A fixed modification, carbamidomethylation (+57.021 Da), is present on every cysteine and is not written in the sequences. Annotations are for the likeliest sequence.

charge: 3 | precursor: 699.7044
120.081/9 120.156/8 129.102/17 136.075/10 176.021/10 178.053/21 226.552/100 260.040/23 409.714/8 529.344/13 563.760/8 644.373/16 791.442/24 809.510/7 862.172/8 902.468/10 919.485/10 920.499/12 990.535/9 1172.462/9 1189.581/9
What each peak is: 529.344 [y4], 644.373 [y5 +D], 791.442 [y6 +F], 990.535 [y8 +AQ], 919.485 [b8], 902.468 [b8-NH3], 120.081 [imm F], 136.075 [imm Y]
Top candidate: EALKNYSITSAQFDLLQR (prob. 90%)
Modifications: none; Chemical formula: C93H149N25O30; Calculated mass: 2096.0902 Da; Explained intensity: 30%; Cleavages seen: 5 of 17; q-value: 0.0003

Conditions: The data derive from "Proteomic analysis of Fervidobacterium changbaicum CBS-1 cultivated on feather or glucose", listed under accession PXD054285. The sample derives from Fervidobacterium changbaicum. Recorded for this sample: strain: CBS-1; genome: CP026721. The proteins were cleaved with trypsin. Analysis was carried out on Orbitrap Exploris 480.